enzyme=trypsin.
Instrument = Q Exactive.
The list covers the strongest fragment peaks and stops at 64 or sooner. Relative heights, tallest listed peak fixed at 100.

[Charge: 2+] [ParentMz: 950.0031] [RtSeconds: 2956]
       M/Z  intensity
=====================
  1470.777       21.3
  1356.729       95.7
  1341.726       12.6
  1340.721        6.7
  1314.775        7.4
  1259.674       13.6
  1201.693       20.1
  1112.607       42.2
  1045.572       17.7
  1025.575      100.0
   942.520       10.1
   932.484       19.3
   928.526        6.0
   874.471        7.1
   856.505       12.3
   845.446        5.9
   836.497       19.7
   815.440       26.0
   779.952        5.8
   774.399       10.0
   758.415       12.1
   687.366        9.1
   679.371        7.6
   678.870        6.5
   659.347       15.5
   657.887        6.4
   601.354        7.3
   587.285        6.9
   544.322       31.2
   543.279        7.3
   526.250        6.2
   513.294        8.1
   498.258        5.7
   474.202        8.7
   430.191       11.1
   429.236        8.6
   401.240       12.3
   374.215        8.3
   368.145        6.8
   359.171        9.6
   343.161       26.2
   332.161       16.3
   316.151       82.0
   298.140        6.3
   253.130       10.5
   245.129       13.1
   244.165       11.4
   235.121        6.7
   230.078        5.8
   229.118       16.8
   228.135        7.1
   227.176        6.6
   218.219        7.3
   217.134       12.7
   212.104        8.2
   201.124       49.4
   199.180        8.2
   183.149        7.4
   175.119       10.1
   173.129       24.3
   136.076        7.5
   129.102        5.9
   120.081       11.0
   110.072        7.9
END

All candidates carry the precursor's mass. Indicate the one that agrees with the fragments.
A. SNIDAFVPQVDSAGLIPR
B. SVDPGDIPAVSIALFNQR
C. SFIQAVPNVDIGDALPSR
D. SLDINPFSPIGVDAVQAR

The answer is D.

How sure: high
Interpreted peaks:
Imm-F: 120.081
a2: 173.129
y1: 175.119
b2: 201.124
int NP: 212.104
int PF-CO: 217.134
int IN: 228.135
int LD: 229.118
int PF: 245.129
b3-H2O: 298.140
b3: 316.151
int PFS: 332.161
int DIN: 343.161
int NPF: 359.171
y3: 374.215
a4: 401.240
b4: 429.236
y10(2+): 513.294
b5-NH3: 526.250
b5: 543.279
y5: 544.322
y6: 659.347
y13(2+): 678.870
y13(2+) iso1: 679.371
y7: 758.415
y8: 815.440
y9: 928.526
y10: 1025.575
y11: 1112.607
y12: 1259.674
y13: 1356.729
y14: 1470.777